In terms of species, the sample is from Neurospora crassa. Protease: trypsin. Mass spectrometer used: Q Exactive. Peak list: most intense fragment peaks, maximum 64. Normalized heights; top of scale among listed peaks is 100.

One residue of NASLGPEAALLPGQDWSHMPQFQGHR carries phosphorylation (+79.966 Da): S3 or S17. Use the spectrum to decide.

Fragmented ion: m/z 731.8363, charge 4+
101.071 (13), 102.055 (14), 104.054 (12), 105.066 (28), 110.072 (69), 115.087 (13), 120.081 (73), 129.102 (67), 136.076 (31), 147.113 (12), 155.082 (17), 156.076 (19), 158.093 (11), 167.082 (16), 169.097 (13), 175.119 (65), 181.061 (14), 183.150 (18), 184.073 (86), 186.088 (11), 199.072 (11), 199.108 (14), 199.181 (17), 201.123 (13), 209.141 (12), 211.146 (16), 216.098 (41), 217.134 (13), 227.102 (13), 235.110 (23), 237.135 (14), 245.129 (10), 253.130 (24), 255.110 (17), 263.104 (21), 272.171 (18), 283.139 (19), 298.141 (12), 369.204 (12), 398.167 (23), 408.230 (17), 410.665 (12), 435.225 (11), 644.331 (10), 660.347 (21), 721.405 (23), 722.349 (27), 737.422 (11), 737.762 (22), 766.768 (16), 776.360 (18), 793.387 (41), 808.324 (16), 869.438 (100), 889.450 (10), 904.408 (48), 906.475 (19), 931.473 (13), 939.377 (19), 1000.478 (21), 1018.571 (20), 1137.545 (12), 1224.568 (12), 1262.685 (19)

Modification at S3 explains y15^2 at 904.408 and y10 at 1224.568; modification at S17 does not. With the modification at S3, the peptide reads NAS[Phospho]LGPEAALLPGQDWSHMPQFQGHR.

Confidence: 99%
Identified fragments: y1 at 175.119, y3 at 369.204, y5 at 644.331, y7 at 869.438, y7^2 at 435.225, y8 at 1000.478, y9 at 1137.545, y10 at 1224.568, y15^2 at 904.408, b2 at 186.088, b3-H3PO4 at 255.110, b8-H3PO4 at 722.349, b9-H3PO4 at 793.387, b10-H3PO4 at 906.475, a2 at 158.093, internal PGQ at 283.139, internal PEA at 298.141, internal PGQD at 398.167, Q immonium at 101.071, E immonium at 102.055, M immonium at 104.054, H immonium at 110.072, F immonium at 120.081